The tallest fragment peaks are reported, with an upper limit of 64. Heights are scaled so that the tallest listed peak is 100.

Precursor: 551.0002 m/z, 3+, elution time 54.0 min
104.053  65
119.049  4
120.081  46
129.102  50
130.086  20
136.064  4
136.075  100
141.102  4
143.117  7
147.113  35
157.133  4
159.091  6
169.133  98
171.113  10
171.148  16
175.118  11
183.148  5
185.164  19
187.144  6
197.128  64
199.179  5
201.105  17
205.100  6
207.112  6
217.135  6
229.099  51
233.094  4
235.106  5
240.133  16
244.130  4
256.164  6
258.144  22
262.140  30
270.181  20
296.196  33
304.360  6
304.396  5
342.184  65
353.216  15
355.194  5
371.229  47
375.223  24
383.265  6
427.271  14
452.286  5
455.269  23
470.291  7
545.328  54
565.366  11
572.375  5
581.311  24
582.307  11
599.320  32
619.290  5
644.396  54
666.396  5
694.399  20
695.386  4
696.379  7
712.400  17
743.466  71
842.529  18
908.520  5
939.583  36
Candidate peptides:
1) EKPMLIPVVVGLLDK | confident, 99%
Mods: none
Molecular formula: C77H135N17O20S
Error: -0.1 ppm
Explained intensity: 73%
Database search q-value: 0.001
Source protein: Aminopeptidase N (PCOR1329_LOCUS81230, A0ABN9XZG9)
Position in protein: 501-515
Precursor neutral mass: 1649.979 Da
Order taken from the database: E1-K2, M4-L5, G11-L12
What each peak is:
147.113: y1
262.140: y2
375.223: y3
545.328: y5
644.396: y6
743.466: y7
842.529: y8
939.583: y9
470.291: y9^2
258.144: b2
355.194: b3
599.320: b5
712.400: b6
908.520: b8
129.102: y1-H2O
130.086: y1-NH3
244.130: y2-H2O
240.133: b2-H2O
235.106: b4-NH3^2
581.311: b5-H2O
694.399: b6-H2O
695.386: b6-NH3
143.117: internal GL-CO
169.133: internal PV-CO
171.113: internal GL
197.128: internal PV
201.105: internal PM-CO
229.099: internal PM
256.164: internal VVG
270.181: internal VGL
296.196: internal PVV
342.184: internal PML
383.265: internal VGLL
452.286: internal PVVVG
455.269: internal PMLI
565.366: internal PVVVGL
104.053: Imm-M

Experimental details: The origin of the sample is Prorocentrum donghaiense. Conditions of this sample: material: cells (field phytoplankton); setting: coastal sea, dinoflagellate bloom area; extract: tryptic peptides, high-pH reversed-phase fraction. Protease used: trypsin. Which instrument and fragmentation? Q Exactive HF and HCD.